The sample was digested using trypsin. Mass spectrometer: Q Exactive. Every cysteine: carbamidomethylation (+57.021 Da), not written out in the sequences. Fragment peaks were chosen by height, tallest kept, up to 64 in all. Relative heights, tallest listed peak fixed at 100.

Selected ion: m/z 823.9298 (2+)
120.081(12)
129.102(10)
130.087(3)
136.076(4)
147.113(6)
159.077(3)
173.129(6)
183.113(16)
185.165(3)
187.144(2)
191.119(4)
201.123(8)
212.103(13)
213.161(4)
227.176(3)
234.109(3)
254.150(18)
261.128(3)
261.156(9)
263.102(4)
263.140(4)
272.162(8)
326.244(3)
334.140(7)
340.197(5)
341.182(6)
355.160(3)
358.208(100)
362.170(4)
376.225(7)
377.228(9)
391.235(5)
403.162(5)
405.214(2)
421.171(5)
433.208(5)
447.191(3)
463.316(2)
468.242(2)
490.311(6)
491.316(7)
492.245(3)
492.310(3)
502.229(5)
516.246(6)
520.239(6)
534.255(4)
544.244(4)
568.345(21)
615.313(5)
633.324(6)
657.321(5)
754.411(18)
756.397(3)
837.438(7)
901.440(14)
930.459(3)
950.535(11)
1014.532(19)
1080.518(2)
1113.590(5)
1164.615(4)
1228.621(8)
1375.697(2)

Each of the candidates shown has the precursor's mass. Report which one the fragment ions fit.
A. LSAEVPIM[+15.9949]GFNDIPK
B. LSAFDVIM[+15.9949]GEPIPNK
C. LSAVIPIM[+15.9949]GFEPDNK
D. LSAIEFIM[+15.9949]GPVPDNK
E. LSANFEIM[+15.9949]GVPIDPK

It is B, LSAFDVIM[+15.9949]GEPIPNK.

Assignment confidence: very high, 99%
Peaks accounted for:
ion	m/z
y(3)	358.21
y(5)	568.35
y(9)	1014.53
y(7)	754.41
b(3)-H2O	254.15
b(2)-H2O	183.11
y(8)	901.44
int(PN)	212.10
immonium F	120.08
y(9)-CH4SO	950.54
y(1)-H2O	129.10
y(2)	261.16
y(11)	1228.62
b(3)	272.16
b(2)	201.12
int(AFD)	334.14
y(3)-NH3	341.18
y(1)	147.11
a(2)	173.13
b(5)-H2O	516.25
b(6)	633.32
int(AFDV)	433.21
b(6)-H2O	615.31
y(10)	1113.59
int(SAFD)	421.17
y(3)-H2O	340.20
b(5)	534.26
int(FD)	263.10
int(VI)	213.16
int(FDV)	362.17
int(VI-CO)	185.17
int(IM[+15.9949]GE)	447.19
int(SA)	159.08
y(1)-NH3	130.09
int(IM[+15.9949])	261.13
y(12)	1375.70